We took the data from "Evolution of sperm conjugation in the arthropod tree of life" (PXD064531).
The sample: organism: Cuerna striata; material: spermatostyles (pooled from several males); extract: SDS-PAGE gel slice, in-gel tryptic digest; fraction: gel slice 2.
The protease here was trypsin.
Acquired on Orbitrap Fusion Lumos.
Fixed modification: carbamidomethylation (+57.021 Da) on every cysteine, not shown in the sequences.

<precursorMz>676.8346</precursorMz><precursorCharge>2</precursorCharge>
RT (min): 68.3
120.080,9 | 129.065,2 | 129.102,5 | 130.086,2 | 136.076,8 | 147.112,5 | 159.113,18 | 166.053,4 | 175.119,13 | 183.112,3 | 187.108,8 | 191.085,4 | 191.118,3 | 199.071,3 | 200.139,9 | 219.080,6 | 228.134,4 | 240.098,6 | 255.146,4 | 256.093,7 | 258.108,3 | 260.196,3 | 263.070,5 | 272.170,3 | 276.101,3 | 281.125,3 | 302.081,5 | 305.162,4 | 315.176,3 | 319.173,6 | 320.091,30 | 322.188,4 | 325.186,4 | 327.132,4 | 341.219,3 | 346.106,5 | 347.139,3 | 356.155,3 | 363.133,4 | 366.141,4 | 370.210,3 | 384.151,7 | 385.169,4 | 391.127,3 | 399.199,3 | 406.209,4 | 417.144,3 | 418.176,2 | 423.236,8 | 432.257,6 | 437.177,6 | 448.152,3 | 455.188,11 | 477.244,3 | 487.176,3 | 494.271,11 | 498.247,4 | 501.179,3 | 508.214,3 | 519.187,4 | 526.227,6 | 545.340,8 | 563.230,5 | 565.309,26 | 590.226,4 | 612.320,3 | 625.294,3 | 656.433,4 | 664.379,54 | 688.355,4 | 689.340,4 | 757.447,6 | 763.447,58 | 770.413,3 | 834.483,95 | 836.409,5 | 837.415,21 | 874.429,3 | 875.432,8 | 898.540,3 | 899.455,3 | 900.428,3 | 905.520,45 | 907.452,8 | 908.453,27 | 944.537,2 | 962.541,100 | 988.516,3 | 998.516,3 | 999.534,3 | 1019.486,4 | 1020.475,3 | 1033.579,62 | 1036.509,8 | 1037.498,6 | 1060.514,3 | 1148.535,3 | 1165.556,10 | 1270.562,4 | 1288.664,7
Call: GDM[Oxidation]AGAAVVAATFR
How sure: very strong
Alternative assignments: none found
Elemental formula: C57H93N17O19S | Calculated mass: 1351.6554 Da | Precursor error: -0.6 ppm | Source protein: Cytosol aminopeptidase (g.25466, A0A1B6F785) | Position in protein: 328-341 | Observed mass: 1351.655 Da
Annotation: Imm-F (120.080), int(AG) (129.065), y1 (175.119), int(M[Oxidation]A-28) (191.085), int(M[Oxidation]A) (219.080), b3-64 (256.093), int(DM[Oxidation]) (263.070), int(M[Oxidation]AG) (276.101), b3-18 (302.081), y2-17 (305.162), b3 (320.091), y2 (322.188), b4-64 (327.132), int(AAVV) (341.219), int(M[Oxidation]AGA) (347.139), a4 (363.133), b5-64 (384.151), b4 (391.127), y3-17 (406.209), y3 (423.236), b5 (448.152), b6-64 (455.188), y4-17 (477.244), y4 (494.271), b6-18 (501.179), b6 (519.187), b7-64 (526.227), y5 (565.309), b7 (590.226), b8-64 (625.294), y6 (664.379), y7 (763.447), y8 (834.483), y9 (905.520), y10-18 (944.537), y10 (962.541), y11 (1033.579)